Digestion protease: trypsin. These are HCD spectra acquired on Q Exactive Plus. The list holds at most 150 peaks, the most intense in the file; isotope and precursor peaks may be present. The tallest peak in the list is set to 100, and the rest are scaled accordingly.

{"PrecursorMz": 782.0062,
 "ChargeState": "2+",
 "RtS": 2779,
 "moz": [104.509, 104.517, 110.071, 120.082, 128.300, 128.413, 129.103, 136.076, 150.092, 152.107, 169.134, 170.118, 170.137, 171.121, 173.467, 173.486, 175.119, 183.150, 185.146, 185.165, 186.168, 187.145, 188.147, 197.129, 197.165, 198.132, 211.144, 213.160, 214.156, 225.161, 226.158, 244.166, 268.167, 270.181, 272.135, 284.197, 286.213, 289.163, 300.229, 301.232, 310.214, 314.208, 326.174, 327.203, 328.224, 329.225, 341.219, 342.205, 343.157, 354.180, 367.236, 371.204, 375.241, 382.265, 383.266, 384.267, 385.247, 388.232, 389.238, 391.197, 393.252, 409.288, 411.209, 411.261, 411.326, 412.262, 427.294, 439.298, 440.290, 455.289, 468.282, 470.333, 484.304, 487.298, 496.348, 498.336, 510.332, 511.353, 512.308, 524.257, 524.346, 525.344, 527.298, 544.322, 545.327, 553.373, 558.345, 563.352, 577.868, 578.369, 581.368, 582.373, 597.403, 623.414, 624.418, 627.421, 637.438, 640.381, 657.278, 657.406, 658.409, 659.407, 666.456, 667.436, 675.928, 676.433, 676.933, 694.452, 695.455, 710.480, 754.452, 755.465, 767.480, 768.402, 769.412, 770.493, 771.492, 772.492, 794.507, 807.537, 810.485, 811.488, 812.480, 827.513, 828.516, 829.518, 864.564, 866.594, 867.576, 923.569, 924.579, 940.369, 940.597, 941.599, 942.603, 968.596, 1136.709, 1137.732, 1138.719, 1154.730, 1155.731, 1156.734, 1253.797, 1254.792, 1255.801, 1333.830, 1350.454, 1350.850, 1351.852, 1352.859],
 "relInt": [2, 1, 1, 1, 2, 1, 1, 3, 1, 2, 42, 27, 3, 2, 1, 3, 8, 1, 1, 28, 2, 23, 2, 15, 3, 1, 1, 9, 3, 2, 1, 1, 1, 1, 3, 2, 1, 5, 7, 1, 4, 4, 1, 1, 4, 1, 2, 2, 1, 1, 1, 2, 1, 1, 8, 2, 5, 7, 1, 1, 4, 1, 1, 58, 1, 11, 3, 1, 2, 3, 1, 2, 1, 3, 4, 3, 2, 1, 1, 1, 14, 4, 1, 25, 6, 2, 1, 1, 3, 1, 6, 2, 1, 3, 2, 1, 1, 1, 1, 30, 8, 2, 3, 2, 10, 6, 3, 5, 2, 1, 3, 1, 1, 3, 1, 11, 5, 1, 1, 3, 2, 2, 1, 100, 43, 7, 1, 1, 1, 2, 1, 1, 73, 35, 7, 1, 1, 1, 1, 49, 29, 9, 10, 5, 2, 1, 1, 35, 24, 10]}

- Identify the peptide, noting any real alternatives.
  VIPVK(+86.04)LGIIGVVNR [fairly high]

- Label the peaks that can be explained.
  y8 (827.513) | y9 (940.597) | int. PVK(+86.04) (411.261) | y10 (1154.730) | y8 M+1 (828.516) | int. PV-CO (169.134) | y12 (1350.850) | y9 M+1 (941.599) | y6 (657.406) | y10 M+1 (1155.731) | a2 (185.165) | y5 (544.322) | y12 M+1 (1351.852) | int. PV (197.129) | int. IPVK(+86.04) (524.346) | int. PVK(+86.04) M+1 (412.262) | y7 (770.493) | y11 (1253.797) | y12^2+ (675.928) | y12 M+2 (1352.859) | y10 M+2 (1156.734) | b2 (213.160) | y6 M+1 (658.409) | int. IIGV (383.266) | y1 (175.119) | int. K(+86.04)L-CO (300.229) | y3 (388.232) | y9 M+2 (942.603) | y8 M+2 (829.518) | int. PVK(+86.04)LG (581.368) | y12^2+ M+1 (676.433) | y5 M+1 (545.327) | y11 M+1 (1254.792) | y7 M+1 (771.492) | int. K(+86.04)LG (385.247) | y2 (289.163) | int. PVK(+86.04)LGI (694.452) | int. K(+86.04)L (328.224) | int. VK(+86.04) (314.208) | int. IPVK(+86.04) M+1 (525.344) | b3 (310.214) | y4 (487.298) | y12^2+ M+2 (676.933) | y2-NH3 (272.135) | int. PV-CO M+1 (170.137) | b5 (623.414) | y10^2+ (577.868) | int. VK(+86.04)L (427.294) | y3-NH3 (371.204) | a2 M+1 (186.168) | y8-NH3 (810.485) | int. LGI (284.197) | y11 M+2 (1255.801) | int. PVK(+86.04)LGI M+1 (695.455) | y9-NH3 (923.569) | y8-NH3 M+1 (811.488) | int. GIIG (341.219) | int. PVK(+86.04)LG M+1 (582.373) | int. IIGV M+1 (384.267) | b5 M+1 (624.418) | y6 M+2 (659.407) | y6-NH3 (640.381) | y10^2+ M+1 (578.369) | y9-NH3 M+1 (924.579) | int. K(+86.04)L-CO M+1 (301.232) | y3 M+1 (389.238) | int. IGV (270.181) | int. IP (211.144) | int. PV M+1 (198.132) | int. K(+86.04)L M+1 (329.225) | y5-NH3 (527.298) | int. VK(+86.04)-CO (286.213) | int. IP-CO (183.150) | y7 M+2 (772.492) | y12-NH3 (1333.830)

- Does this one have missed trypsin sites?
  No.